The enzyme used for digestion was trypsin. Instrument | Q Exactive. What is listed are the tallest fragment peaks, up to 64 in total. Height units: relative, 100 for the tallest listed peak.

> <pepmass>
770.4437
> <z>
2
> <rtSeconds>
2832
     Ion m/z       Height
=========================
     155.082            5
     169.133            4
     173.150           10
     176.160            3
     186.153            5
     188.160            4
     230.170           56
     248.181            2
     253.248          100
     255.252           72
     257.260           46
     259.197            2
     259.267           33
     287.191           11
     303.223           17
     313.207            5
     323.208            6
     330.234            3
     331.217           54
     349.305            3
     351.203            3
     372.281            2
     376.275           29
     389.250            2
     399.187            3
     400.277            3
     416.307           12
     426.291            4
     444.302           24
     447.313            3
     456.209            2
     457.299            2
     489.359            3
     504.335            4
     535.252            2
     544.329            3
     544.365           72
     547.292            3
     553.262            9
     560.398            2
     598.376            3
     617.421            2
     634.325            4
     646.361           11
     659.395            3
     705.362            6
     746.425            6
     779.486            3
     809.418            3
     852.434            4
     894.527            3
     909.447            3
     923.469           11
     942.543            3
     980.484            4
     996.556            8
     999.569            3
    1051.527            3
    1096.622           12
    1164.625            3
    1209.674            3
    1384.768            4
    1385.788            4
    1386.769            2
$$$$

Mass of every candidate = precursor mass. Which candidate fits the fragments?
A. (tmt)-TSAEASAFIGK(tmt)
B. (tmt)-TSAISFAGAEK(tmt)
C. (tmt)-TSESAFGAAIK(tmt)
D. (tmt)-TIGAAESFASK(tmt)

Answer: C

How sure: near certain, 99%
Fragment annotation: [(376.275, "y1"), (489.359, "y2"), (560.398, "y3"), (1209.674, "y10"), (331.217, "b1"), (547.292, "b3"), (634.325, "b4"), (705.362, "b5"), (852.434, "b6"), (909.447, "b7"), (980.484, "b8"), (1051.527, "b9"), (1164.625, "b10"), (303.223, "a1"), (230.170, "intact tag")]
Likely also present: (tmt)-TLPGPVSDPAK(tmt) (2+, m/z 770.46): b2 444.302, y2 447.313, y3 544.365, b4 598.376, y4 659.395, y5 746.425, y7 942.543, b8 996.556, y8 999.569, y9 1096.622